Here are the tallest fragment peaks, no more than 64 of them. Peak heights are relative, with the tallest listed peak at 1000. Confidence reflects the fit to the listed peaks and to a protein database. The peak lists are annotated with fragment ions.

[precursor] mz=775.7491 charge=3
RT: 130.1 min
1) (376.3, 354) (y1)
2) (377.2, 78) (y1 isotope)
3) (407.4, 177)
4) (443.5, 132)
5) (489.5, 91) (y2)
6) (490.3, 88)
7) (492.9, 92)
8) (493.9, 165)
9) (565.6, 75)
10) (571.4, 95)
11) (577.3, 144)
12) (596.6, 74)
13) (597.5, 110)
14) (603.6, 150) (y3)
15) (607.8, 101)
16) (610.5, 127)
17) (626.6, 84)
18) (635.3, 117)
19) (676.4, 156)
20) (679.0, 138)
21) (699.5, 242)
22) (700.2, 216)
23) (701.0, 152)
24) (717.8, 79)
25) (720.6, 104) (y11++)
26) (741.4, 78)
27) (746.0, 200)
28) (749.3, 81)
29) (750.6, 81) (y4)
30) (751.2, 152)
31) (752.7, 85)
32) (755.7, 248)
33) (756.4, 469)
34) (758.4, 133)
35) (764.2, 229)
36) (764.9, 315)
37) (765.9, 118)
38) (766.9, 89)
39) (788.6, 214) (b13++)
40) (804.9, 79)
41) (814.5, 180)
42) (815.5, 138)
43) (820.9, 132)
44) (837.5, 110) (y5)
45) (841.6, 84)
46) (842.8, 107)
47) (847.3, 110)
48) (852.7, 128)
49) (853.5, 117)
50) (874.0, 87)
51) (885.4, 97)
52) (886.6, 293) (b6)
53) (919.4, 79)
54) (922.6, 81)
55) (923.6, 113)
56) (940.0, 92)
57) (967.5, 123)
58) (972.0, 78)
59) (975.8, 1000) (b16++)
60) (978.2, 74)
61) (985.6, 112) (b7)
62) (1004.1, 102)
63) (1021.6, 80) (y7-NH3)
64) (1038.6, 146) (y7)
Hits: {"(tmt)-EEADVIVNSTSNSFNLK(tmt)": "99%"}
Chemical formula: C95[13C]8H167N23[15N]2O35
Calculated monoisotopic mass: 2324.2266 Da
Precursor mass error: -0.5 ppm
Share of listed intensity explained: 29%
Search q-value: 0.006
Measured neutral mass: 2324.225 Da
Order taken from the database: E1-I6, N8-T10, S11-N12

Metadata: Derived from Homo sapiens. Cleavage enzyme: trypsin. MS/MS on Orbitrap Fusion, fragmentation by CID. Fragment tolerance: 0.5 m/z.